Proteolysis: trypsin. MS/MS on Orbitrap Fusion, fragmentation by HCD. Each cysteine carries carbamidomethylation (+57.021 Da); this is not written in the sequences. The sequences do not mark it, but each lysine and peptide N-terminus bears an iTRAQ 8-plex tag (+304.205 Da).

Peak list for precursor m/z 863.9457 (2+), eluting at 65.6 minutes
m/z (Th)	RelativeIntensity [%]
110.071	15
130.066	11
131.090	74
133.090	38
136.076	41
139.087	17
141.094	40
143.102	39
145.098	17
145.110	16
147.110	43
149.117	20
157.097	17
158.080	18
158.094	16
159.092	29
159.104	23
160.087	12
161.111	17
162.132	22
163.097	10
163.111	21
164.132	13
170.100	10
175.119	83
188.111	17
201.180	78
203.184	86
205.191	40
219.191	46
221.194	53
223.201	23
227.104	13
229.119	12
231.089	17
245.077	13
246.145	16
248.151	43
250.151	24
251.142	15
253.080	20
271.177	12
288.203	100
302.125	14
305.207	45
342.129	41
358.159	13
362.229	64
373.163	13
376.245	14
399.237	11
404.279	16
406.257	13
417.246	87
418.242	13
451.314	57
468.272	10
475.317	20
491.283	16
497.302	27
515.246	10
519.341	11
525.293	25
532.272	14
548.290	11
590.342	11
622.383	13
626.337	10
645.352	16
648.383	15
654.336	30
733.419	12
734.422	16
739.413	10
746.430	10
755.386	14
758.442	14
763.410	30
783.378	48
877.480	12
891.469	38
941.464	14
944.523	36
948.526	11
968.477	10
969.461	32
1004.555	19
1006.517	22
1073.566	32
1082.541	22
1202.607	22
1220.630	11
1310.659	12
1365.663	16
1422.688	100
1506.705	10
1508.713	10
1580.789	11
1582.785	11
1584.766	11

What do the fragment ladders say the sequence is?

The precursor's neutral mass is 1725.877 Da, given m/z 863.9457 and charge 2+.

y ions, from the C-terminus, starting at water plus a proton (19.018):
y1 175.119: +156.101 = R
y2 288.203: +113.084 = L/I
y3 417.246: +129.043 = E
y4 532.272: +115.026 = possibly D
y5 645.352: +113.080 = L/I
y6 758.442: +113.090 = L/I
y7 944.523: +186.081 = W
y8 1073.566: +129.043 = E
y9 1202.607: +129.041 = E
y10 1365.663: +163.056 = Y
Remainder from the last y ion to MH+: 361.22 = G with the terminal +304.21

Here is the b series, read from the N-terminus and starting from a proton (1.007):
b1 362.229: +361.222 = G with the terminal +304.21
b2 525.293: +163.064 = Y
b3 654.336: +129.043 = E
b4 783.378: +129.042 = E
b5 969.461: +186.083 = W
b6 1082.541: +113.080 = L/I
b8 1310.659: +228.118 = a gap that may be D + L/I, or E + V (this step gives no order)
Remainder from the last b ion to MH+ minus water: 398.21 = a gap that this step does not resolve

What the steps support is GYEEWLL(115.026 Da)ELR; they leave the rest open. Leu and Ile weigh the same, so both are written L.

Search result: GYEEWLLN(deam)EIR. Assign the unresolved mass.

- N(deam): calculated 115.027, observed 115.026
Total: 1725.888 Da calculated, 1725.877 Da from the precursor.

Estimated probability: 99%
Matched peaks:
y2: 288.20
b9-NH3: 1422.69
y3: 417.25
y1: 175.12
b1: 362.23
b4: 783.38
immonium Y: 136.08
y7: 944.52
y8: 1073.57
b5: 969.46
b3: 654.34
immonium W: 159.09
a2: 497.30
b2: 525.29
b6: 1082.54
y9: 1202.61
y5: 645.35
y1-NH3: 158.09
y10: 1365.66
a5: 941.46
y6: 758.44
y4: 532.27
a4: 755.39
int(LN(deam)E): 358.16
y2-NH3: 271.18
b8: 1310.66
y3-H2O: 399.24
a3: 626.34
y4-NH3: 515.25